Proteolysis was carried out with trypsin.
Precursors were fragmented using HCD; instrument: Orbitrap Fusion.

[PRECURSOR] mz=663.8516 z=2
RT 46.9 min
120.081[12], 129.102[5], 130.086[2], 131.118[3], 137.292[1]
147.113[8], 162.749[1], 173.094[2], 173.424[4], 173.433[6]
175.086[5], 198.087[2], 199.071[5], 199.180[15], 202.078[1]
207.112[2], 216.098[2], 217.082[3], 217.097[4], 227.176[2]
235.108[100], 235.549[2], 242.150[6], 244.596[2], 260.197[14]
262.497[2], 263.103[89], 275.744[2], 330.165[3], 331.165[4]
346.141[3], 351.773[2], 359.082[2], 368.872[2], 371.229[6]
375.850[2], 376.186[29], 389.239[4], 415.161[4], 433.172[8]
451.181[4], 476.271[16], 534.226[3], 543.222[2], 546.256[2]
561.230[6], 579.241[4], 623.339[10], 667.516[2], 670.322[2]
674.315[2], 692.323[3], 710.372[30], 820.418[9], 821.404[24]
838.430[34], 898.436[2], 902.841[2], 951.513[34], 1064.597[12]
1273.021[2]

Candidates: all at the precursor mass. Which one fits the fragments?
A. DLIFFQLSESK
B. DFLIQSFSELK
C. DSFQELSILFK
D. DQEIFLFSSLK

It is B, DFLIQSFSELK. Matched b and y ions: 2 for A, 11 for B, 1 for C and 2 for D.

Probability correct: 0.99
Labelled peaks: Imm-F (120.081) | y(1)-H2O (129.102) | y(1)-NH3 (130.086) | y(1) (147.113) | int. QS-H2O (198.087) | int. SE-H2O (199.071) | int. LI-CO (199.180) | int. QS (216.098) | int. SE (217.082) | int. LI (227.176) | a(2) (235.108) | int. IQ (242.150) | y(2) (260.197) | b(2) (263.103) | int. SEL (330.165) | y(3)-H2O (371.229) | b(3) (376.186) | y(3) (389.239) | int. SFSE (451.181) | y(4) (476.271) | y(5) (623.339) | y(6) (710.372) | y(7)-H2O (820.418) | y(7)-NH3 (821.404) | y(7) (838.430) | y(8) (951.513) | y(9) (1064.597)